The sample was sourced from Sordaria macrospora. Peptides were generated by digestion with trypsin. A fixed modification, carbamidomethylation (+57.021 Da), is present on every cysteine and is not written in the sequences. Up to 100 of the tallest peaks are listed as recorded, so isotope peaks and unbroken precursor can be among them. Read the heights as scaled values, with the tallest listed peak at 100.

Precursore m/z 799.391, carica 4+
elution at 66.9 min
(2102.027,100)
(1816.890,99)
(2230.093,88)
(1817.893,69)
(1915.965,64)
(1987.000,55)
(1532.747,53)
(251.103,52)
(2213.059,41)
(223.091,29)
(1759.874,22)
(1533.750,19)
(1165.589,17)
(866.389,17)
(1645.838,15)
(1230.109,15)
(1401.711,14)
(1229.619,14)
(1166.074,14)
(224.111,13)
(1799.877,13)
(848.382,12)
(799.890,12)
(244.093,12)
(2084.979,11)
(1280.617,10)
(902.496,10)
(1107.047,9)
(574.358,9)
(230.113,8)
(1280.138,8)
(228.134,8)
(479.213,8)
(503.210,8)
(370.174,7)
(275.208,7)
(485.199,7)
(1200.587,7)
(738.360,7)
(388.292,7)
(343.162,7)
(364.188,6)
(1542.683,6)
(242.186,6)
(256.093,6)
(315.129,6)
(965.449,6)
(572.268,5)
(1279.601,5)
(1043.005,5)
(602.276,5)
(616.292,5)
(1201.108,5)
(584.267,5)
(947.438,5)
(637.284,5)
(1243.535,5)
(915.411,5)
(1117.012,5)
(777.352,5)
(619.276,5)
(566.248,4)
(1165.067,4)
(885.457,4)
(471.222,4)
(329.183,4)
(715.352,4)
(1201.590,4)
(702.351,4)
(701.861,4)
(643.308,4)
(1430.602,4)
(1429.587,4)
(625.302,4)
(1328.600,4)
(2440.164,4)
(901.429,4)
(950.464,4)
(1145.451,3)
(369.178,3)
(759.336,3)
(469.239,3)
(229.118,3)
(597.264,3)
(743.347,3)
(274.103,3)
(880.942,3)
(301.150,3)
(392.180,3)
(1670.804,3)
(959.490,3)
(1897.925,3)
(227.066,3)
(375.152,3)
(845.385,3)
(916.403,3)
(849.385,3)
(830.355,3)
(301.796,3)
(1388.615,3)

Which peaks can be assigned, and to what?
275.208 [y2 +KK], 388.292 [y3 +L], 574.358 [y5 +GE], 902.496 [y8 +QAE], 1401.711 [y13], 1532.747 [y14 +M], 1645.838 [y15 +I], 1759.874 [y16 +N], 1816.890 [y17 +G], 1915.965 [y18 +V], 1987.000 [y19 +A], 2102.027 [y20 +N[Deamidated]], 2230.093 [y21 +Q], 251.103 [b2 +SY], 364.188 [b3 +I], 479.213 [b4 +D], 566.248 [b5 +S], 637.284 [b6 +A], 866.389 [b9 +TGA], 965.449 [b10 +V], 1799.877 [y17-NH3], 1043.005 [y20-NH3²⁺], 2213.059 [y21-NH3], 1107.047 [y21-NH3²⁺], 2440.164 [y24-NH3], 619.276 [b6-H2O], 848.382 [b9-H2O], 947.438 [b10-H2O], 228.134 [internal VQ], 229.118 [internal ID], 230.113 [internal ATG], 242.186 [internal LK], 244.093 [internal QN[Deamidated]], 256.093 [internal DSA-H2O], 274.103 [internal DSA], 301.150 [internal ATGA], 315.129 [internal QN[Deamidated]A], 329.183 [internal TGAV], 343.162 [internal VQN[Deamidated]], 375.152 [internal DSAT], 392.180 [internal YID], 849.385 [b9-H2O isotope], 1533.750 [y14 isotope], 1817.893 [y17 isotope]

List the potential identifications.
- SYIDSATGAVQN[Deamidated]AVGNIMGNRGDQAEGELKK: 0.90
- SYIDSATGAVQ[Deamidated]NAVGNIMGNRGDQAEGELKK: 0.05
Same sequence; the site is what is uncertain.

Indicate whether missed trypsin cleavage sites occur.
Missed cleavages: 2; C-terminal to R21 and K30.

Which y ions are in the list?
y2, y3, y5, y8, y13, y14, y15, y16, y17, y18, y19, y20 and y21.

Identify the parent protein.
CsbD-like domain-containing protein (SMACR_07519, A0A8S8ZYG0), residues 11 to 41.

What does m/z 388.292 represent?
m/z 388.292: y3, the last 3 residues (LKK), charge 1+.